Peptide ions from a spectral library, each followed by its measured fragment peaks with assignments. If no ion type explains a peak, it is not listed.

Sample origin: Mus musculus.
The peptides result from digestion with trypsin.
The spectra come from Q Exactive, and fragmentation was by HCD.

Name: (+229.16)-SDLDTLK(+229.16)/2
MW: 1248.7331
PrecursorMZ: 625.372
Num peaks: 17
230.170 100 intact tag
289.207 5 a1
317.202 10 b1
376.275 50 y1
432.229 44 b2
489.359 22 y2
545.312 8 b3
590.406 34 y3
616.366 7 parent-H2O²⁺
660.339 52 b4
705.433 10 y4
743.374 4 b5-H2O
818.517 15 y5
846.473 5 a6
856.456 3 b6-H2O
874.464 14 b6
933.547 6 y6
Certainty: almost certain, 99%

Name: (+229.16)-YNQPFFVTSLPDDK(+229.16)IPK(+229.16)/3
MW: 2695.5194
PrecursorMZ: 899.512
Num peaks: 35
120.081 32 imm F
217.133 11 internal PF-CO
230.170 100 intact tag
243.108 4 internal NQ
245.128 12 internal PF
365.238 11 a1
376.275 13 y1
392.196 11 internal PFF
393.232 18 b1
443.354 3 internal K(+229.16)I-CO
471.348 6 internal K(+229.16)I
472.338 39 y4²⁺
473.293 3 internal DK(+229.16)
473.327 91 y2
479.280 5 a2
491.262 3 internal PFFV
507.275 24 b2
529.851 20 y5²⁺
586.412 6 y3
607.338 21 a3
635.333 52 b3
635.890 24 y7²⁺
685.370 10 internal PDDK(+229.16)
786.472 4 y10²⁺
798.453 13 internal PDDK(+229.16)I
851.459 5 a5
879.453 21 b5
943.668 7 y4
998.523 6 a6
1026.521 17 b6
1058.695 5 y5
1125.590 8 b7
1226.633 3 b8
1295.656 4 b9-H2O
1313.662 3 b9
Certainty: almost certain, 99%

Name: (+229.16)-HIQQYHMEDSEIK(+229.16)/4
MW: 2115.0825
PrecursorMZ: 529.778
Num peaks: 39
101.071 6 imm Q
102.055 20 imm E
104.053 8 imm M
110.071 59 imm H
136.076 11 imm Y
217.082 3 internal SE
230.170 33 intact tag
245.183 2 y2²⁺
261.090 2 internal ME
269.106 5 internal HM
273.134 4 internal YH-CO
301.129 4 internal YH
304.689 4 b3²⁺
339.234 4 a1
346.189 3 b6³⁺
359.249 3 y1-NH3
367.229 22 b1
368.718 18 b4²⁺
376.275 100 y1
450.250 6 b5²⁺
471.225 3 b9³⁺
480.313 10 b2
489.359 31 y2
513.176 4 internal HMED
518.779 20 b6²⁺
584.300 4 b7²⁺
600.392 4 y3-H2O
608.371 9 b3
618.402 3 y3
648.819 5 b8²⁺
705.434 2 y4
706.334 10 b9²⁺
708.434 2 a4
736.429 14 b4
740.844 5 b10-H2O²⁺
749.848 3 b10²⁺
871.497 5 a5
899.492 21 b5
1036.550 3 b6
Certainty: almost certain, 99%